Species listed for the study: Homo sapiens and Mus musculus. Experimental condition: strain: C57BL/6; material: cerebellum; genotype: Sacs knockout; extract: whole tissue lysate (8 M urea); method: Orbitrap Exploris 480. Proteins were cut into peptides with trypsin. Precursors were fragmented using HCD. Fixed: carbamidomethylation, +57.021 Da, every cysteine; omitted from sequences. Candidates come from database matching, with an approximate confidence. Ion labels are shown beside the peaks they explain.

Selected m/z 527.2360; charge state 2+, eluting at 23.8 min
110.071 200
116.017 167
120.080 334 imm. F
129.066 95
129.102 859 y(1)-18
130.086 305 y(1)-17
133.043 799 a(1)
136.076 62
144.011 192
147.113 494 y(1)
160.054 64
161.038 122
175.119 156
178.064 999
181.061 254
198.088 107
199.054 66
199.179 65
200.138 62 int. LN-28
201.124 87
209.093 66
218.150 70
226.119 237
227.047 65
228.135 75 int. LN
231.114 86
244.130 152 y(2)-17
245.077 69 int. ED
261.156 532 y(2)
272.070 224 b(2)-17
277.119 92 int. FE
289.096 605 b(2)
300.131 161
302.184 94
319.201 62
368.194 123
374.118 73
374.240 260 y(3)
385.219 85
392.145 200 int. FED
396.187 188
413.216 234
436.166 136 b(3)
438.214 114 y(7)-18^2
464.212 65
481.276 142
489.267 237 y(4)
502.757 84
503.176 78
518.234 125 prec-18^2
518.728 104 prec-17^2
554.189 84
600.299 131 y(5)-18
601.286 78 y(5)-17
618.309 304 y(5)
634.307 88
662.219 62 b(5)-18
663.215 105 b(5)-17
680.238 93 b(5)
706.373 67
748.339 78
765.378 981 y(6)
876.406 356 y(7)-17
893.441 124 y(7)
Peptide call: CQFEDLNK
Chance of being right: 99%
Not ruled out: none in contention
Modified residues: only the fixed ones; Chemical formula: C44H68N12O16S; Intensity explained: 62%; Cleavages seen: 7 of 7; Residues whose order the peaks leave open: none